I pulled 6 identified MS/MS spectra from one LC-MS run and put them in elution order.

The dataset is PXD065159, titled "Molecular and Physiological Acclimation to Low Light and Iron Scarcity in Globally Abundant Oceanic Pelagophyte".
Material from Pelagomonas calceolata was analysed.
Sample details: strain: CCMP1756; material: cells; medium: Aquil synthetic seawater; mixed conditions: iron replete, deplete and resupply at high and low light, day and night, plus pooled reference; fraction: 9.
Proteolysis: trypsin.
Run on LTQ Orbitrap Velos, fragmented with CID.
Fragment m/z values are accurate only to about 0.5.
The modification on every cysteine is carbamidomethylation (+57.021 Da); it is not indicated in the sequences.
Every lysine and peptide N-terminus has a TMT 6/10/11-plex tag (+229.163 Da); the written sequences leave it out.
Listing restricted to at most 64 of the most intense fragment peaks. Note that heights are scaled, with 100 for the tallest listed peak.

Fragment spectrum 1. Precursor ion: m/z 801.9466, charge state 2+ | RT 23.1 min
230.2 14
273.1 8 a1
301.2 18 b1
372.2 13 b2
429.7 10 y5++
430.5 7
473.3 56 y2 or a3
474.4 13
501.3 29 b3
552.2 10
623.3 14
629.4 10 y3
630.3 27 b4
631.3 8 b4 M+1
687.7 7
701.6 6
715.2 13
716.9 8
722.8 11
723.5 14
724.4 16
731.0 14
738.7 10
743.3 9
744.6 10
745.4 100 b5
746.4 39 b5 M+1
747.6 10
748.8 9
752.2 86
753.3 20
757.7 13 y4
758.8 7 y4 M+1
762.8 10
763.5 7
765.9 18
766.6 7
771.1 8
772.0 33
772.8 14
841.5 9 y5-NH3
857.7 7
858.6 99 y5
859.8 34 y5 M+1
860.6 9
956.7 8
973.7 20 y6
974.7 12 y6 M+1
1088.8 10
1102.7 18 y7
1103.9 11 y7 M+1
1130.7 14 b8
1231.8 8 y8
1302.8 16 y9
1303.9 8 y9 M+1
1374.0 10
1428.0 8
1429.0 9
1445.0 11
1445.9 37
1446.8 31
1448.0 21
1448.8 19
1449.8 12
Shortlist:
1) AAEEDTQRPK 99%
Mass error: +0.5 ppm; Share of listed intensity explained: 50%; Protein match: Large ribosomal subunit protein uL4 C-terminal domain-containing protein (PECAL_5P07930, A0A8J2SYK0); Organism: Pelagomonas calceolata; Residues whose order the peaks leave open: P9-K10

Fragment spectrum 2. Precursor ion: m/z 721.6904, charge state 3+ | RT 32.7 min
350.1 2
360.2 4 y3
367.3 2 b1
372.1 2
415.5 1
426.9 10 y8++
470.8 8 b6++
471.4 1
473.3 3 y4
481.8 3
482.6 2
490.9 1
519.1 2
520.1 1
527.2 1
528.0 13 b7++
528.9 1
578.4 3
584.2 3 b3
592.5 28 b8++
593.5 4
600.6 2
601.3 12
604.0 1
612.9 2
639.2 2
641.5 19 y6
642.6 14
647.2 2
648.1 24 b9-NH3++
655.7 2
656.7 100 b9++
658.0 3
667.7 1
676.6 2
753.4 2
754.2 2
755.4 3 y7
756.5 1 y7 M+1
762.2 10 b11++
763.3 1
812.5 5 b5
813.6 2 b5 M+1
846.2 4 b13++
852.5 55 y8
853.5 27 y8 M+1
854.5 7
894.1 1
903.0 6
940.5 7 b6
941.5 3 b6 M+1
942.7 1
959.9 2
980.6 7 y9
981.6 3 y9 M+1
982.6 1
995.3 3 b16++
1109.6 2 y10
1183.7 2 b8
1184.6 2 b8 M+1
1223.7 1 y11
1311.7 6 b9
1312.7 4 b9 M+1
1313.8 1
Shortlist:
1) HCGDLQNEQPNPALNAR 99%
Mass error: +0.2 ppm; Share of listed intensity explained: 79%; Residues whose order the peaks leave open: C2-G3, D4-L5, P12-A13, N15-A16

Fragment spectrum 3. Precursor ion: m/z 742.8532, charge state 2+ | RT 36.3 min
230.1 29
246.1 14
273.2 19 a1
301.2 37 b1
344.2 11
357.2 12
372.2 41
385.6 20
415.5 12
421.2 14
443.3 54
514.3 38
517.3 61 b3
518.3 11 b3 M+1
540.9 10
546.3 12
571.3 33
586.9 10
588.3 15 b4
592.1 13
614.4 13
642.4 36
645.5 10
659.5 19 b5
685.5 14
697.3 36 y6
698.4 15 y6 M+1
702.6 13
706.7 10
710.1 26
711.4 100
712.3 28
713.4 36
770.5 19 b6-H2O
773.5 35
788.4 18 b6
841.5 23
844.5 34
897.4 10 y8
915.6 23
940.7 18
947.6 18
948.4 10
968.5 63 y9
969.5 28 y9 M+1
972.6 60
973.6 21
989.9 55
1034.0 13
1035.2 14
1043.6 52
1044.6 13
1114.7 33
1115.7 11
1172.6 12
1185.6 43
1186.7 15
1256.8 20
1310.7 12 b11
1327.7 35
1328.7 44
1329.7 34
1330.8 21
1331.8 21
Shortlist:
1) ATDAAECGFASR 90%
Mass error: -0.7 ppm; Share of listed intensity explained: 22%; Protein match: Suppressor of forked domain-containing protein (PECAL_2P31230, A0A8J2SLJ5); Organism: Pelagomonas calceolata; Residues whose order the peaks leave open: T2-D3, C7-S11

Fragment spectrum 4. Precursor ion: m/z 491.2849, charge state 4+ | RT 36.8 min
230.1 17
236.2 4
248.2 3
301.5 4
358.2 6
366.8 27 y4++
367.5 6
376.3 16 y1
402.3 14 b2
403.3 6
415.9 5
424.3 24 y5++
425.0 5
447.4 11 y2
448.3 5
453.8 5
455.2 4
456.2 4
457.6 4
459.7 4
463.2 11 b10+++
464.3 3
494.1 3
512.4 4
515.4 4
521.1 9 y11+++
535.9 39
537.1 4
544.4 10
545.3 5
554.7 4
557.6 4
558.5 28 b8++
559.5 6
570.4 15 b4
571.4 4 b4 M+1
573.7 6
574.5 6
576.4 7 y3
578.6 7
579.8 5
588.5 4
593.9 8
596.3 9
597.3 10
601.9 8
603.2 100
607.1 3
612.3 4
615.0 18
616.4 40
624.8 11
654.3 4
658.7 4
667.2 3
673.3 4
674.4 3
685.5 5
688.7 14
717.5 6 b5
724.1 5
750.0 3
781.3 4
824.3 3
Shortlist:
1) ATPAFIREDREAK 99%
Mass error: +0.2 ppm; Share of listed intensity explained: 27%; Protein match: CCHC-type domain-containing protein (PECAL_1P31440, A0A8J2WUY9); Organism: Pelagomonas calceolata; Residues whose order the peaks leave open: A1-T2, P3-A4, I6-E8

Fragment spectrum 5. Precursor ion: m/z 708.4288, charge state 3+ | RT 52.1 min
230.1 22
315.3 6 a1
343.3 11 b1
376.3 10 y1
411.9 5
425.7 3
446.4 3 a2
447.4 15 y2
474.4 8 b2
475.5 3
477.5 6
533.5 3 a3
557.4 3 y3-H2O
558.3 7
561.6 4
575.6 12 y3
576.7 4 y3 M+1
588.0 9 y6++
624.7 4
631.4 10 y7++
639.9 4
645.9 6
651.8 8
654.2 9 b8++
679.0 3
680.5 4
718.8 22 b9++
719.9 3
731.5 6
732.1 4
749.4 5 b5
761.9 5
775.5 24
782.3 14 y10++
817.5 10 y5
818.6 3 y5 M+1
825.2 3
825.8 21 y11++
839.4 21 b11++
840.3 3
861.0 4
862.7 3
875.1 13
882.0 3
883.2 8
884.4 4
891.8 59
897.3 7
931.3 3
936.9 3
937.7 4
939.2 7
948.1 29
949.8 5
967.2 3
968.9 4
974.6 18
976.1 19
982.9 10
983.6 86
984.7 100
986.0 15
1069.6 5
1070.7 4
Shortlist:
1) IMSTSLSKELQAK 99%
Mass error: +0.3 ppm; Share of listed intensity explained: 27%; Protein match: 50S ribosomal protein L24, chloroplastic (PECAL_6P09870, A0A8J2T2F1); Organism: Pelagomonas calceolata; Residues whose order the peaks leave open: T4-S5

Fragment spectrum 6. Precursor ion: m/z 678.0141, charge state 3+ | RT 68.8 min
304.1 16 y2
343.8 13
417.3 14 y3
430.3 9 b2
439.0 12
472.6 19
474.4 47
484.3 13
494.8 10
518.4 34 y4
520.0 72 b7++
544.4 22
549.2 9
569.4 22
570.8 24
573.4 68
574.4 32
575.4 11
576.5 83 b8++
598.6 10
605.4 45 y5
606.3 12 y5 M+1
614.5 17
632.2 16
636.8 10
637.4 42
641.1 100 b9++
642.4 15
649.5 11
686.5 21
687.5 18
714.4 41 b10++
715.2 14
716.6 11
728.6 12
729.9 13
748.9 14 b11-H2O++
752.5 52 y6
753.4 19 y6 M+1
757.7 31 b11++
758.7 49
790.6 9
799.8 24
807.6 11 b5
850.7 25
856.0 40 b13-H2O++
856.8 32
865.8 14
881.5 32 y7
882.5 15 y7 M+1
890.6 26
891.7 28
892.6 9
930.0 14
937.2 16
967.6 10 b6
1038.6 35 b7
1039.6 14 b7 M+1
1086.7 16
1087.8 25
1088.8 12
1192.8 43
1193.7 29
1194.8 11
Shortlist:
1) LSTEFCALEFSTLER 90%
Mass error: +0.9 ppm; Share of listed intensity explained: 44%; Residues whose order the peaks leave open: L1-S2, T3-F5, E14-R15